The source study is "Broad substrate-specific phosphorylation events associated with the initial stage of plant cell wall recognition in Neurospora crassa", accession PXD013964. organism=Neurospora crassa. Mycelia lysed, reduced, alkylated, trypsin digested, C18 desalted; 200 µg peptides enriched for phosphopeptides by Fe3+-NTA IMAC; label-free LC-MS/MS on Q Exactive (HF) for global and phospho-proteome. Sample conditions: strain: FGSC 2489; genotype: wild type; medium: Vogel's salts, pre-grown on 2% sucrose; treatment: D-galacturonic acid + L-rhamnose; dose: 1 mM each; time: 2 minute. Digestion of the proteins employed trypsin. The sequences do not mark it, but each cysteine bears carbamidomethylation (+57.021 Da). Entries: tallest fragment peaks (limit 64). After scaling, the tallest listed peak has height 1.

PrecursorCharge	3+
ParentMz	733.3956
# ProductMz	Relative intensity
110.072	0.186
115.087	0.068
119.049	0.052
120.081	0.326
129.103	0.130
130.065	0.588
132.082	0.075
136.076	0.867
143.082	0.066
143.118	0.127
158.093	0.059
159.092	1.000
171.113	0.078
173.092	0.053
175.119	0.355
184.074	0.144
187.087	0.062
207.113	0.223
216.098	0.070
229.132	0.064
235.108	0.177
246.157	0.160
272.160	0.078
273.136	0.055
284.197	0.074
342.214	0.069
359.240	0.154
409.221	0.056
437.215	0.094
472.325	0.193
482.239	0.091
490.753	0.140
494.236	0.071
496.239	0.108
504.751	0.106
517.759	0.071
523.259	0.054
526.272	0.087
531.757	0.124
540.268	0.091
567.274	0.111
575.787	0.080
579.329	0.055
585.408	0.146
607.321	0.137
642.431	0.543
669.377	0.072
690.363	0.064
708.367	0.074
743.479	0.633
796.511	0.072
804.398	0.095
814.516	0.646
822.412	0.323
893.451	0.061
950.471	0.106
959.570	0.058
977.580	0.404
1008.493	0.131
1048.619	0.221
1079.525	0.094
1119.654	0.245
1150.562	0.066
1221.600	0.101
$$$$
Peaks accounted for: 175.119: y1 +R, 246.157: y2 +A, 359.240: y3 +L, 472.325: y4 +L, 585.408: y5 +L, 642.431: y6 +G, 743.479: y7 +T, 814.516: y8 +A, 977.580: y9 +Y, 1048.619: y10 +A, 1119.654: y11 +A, 171.113: b2 +GI, 437.215: b4 +EH, 494.236: b5 +G, 607.321: b6 +L, 708.367: b7 +T, 822.412: b8 +N, 1008.493: b9 +W, 504.751: b9^2+, 1079.525: b10 +A, 540.268: b10^2+, 1150.562: b11 +A, 575.787: b11^2+, 1221.600: b12 +A, 158.093: y1-NH3, 229.132: y2-NH3, 342.214: y3-NH3, 796.511: y8-H2O, 959.570: y9-H2O, 690.363: b7-H2O, 804.398: b8-H2O, 496.239: b9-NH3^2+, 531.757: b10-NH3^2+, 567.274: b11-NH3^2+, 143.118: a2, 272.160: a3, 409.221: a4, 579.329: a6, 115.087: internal AA-CO, 143.082: internal AA, 173.092: internal AT, 207.113: internal AY-CO, 216.098: internal TN, 235.108: internal AY, 284.197: internal GLL, 110.072: Imm-H, 136.076: Imm-Y, 159.092: Imm-W
Suggested sequence: GIEHGLTNWAAAYATGLLLAR (prob. 0.99)
PTMs: none | Calculated monoisotopic mass: 2197.1644 Da | Bonds covered: 18 of 20 | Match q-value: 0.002 | Organism: Neurospora crassa | Observed mass: 2197.165 Da | Cleavage: one end was not made by the enzyme | Order taken from the database: G1-I2, E3-H4